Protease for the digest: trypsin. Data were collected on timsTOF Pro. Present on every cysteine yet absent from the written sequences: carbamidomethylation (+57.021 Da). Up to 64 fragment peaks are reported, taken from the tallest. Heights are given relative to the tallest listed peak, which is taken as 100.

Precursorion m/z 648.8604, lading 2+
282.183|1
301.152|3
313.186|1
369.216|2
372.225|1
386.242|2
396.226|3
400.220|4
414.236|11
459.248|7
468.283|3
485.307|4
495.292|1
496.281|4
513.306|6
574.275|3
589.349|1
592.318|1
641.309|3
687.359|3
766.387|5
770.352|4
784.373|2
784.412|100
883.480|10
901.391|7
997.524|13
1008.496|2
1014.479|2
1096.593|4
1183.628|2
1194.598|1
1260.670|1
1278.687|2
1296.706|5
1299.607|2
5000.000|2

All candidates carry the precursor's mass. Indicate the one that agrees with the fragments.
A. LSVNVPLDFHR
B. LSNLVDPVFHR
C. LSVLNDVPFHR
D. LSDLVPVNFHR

A, peptide LSVNVPLDFHR. Ion matches (b and y): 11 for A, 4 for B, 5 for C and 4 for D.

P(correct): 0.99
Marked peaks: 282.183 -> b3-H2O+ | 301.152 -> int(SVN) | 313.186 -> int(VNV) | 386.242 -> a4+ | 396.226 -> b4-H2O+ | 400.220 -> int(SVNV) | 414.236 -> b4+ | 459.248 -> y3+ | 485.307 -> a5+ | 495.292 -> b5-H2O+ | 496.281 -> b5-NH3+ | 513.306 -> b5+ | 574.275 -> y4+ | 592.318 -> y10++ | 687.359 -> y5+ | 784.412 -> y6+ | 883.480 -> y7+ | 997.524 -> y8+ | 1096.593 -> y9+ | 1183.628 -> y10+ | 1296.706 -> p+